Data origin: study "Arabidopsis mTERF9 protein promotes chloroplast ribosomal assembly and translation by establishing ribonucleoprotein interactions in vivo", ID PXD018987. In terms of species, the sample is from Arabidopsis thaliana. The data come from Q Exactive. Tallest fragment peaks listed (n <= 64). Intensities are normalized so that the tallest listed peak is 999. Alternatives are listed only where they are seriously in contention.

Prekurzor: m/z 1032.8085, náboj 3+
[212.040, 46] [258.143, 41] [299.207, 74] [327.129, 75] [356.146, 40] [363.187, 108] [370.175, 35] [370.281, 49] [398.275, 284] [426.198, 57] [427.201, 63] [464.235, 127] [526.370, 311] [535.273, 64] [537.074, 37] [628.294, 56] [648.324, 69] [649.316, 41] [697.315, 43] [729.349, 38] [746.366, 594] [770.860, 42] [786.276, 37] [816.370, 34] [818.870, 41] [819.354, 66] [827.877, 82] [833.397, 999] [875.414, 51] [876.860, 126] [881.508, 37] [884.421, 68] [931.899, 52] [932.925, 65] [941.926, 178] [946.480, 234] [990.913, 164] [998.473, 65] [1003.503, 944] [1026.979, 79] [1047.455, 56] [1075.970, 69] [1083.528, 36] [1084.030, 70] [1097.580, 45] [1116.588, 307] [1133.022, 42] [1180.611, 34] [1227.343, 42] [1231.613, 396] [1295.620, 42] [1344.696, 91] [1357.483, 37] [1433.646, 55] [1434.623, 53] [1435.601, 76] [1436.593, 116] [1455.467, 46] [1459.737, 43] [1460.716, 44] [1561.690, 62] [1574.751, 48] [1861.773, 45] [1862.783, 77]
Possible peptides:
1. KGIVKPEESET[Phospho]DEDDLDLGISPNATSEK: 85%
2. KGIVKPEES[Phospho]ETDEDDLDLGISPNATSEK: 15%
The doubt is over which residue is modified.
Monoisotopic mass: 3095.4071 Da; Precursor error: -1.1 ppm; Backbone bonds with an ion: 19 of 27; Protein match: Transcription termination factor MTERF9, chloroplastic (MTERF9, Q9FM80); Location: 121-148; Species: Arabidopsis thaliana
Matched peaks (best match): 363.19 -> y3, 464.24 -> y4, 535.27 -> y5, 649.32 -> y6, 746.37 -> y7, 833.40 -> y8, 946.48 -> y9, 1003.50 -> y10, 1116.59 -> y11, 1231.61 -> y12, 1344.70 -> y13, 1459.74 -> y14, 1574.75 -> y15, 299.21 -> b3, 398.28 -> b4, 526.37 -> b5, 881.51 -> b8, 1097.58 -> b10, 697.32 -> b12^2, 819.35 -> b14^2, 876.86 -> b15^2, 990.91 -> b17^2, 1047.46 -> b18^2, 1075.97 -> b19^2, 258.14 -> y2-H2O, 816.37 -> y8-NH3, 1180.61 -> b11-H3PO4, 648.32 -> b12-H3PO4^2, 827.88 -> b15-H3PO4^2, 884.42 -> b16-H3PO4^2, 941.93 -> b17-H3PO4^2, 998.47 -> b18-H3PO4^2, 1026.98 -> b19-H3PO4^2, 1083.53 -> b20-H3PO4^2, 370.28 -> a4, 356.15 -> int PEE, 370.18 -> int SPNA, 1084.03 -> b20-H3PO4^2 iso1, 1460.72 -> y14 iso1